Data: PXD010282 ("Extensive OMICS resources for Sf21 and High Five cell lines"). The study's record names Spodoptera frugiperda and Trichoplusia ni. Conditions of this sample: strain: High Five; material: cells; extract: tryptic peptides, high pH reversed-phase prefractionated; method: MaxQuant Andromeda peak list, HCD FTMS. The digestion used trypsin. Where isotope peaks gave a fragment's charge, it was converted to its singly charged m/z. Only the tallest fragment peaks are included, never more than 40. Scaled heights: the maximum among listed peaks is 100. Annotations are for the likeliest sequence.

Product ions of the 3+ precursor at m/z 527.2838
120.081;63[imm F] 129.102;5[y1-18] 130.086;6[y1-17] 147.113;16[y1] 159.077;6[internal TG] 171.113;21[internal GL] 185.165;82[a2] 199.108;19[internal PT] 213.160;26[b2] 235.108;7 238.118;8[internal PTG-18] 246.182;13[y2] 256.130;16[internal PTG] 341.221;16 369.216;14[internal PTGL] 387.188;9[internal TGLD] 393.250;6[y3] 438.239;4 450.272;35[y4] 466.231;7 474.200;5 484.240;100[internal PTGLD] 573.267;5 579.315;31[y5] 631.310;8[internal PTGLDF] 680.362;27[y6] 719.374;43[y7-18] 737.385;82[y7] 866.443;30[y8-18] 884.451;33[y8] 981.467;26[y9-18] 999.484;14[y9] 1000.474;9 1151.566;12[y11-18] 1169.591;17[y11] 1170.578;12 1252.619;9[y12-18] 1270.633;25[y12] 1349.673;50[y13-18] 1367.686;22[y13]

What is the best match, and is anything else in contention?
LVPTGLDFGTEGFVK [secure, 99%]

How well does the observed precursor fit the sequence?
A theoretical m/z of 527.2837 puts the error at +0.1 ppm.

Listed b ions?
b2.